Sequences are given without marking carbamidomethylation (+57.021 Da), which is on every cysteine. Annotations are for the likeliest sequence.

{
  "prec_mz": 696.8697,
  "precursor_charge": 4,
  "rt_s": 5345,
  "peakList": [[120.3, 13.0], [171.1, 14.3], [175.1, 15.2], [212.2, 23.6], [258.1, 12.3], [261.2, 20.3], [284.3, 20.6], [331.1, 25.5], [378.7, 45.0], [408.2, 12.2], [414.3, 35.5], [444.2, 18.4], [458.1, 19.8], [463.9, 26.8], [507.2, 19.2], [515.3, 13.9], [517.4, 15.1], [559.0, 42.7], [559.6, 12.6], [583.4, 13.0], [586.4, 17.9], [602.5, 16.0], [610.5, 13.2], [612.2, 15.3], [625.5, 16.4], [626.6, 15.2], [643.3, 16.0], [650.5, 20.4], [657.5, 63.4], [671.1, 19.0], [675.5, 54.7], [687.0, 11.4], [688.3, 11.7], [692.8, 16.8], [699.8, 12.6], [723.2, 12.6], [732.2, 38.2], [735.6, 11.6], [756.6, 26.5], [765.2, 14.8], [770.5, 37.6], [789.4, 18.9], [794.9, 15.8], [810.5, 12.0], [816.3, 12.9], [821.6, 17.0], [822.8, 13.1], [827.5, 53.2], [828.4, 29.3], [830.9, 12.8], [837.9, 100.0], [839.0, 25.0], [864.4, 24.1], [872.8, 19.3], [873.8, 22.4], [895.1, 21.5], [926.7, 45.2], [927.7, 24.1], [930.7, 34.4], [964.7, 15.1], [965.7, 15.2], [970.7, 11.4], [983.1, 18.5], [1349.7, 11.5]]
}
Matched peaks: 261.2 y2; 408.2 y3; 964.7 y8; 1349.7 y11; 675.5 y11(2+); 732.2 y12(2+); 789.4 y13(2+); 837.9 y14(2+); 559.0 y14(3+); 873.8 y15(2+); 643.3 b6; 756.6 b7; 378.7 b7(2+); 827.5 b8; 414.3 b8(2+); 926.7 b9; 463.9 b9(2+); 625.5 b6-H2O; 692.8 precursor-H2O(4+); 120.3 F immonium; 828.4 b8 isotope; 927.7 b9 isotope
Best hit: HGFTSLLAVIAPN[Deamidated]LPCKPNTLMFNK, 0.95
Mods: deamidation on N13
Mass error: -0.2 ppm
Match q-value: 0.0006
Source protein: 5,6,7,8-tetrahydromethanopterin hydro-lyase (Mchl_2169, B7KXE2)
Protein positions: 47-71
Organism: Methylorubrum extorquens
Measured neutral mass: 2783.450 Da
Order not shown by the fragments: H1-L6, P15-K17, P18-M22, N24-K25

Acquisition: Source organism: Methylorubrum extorquens PA1. Sample details: strain: PA1; material: bacterial cells. The peptides result from digestion with trypsin. Fragmentation: HCD; instrument: Orbitrap Fusion. Fragments were measured at unit resolution, so match them within 0.5 m/z.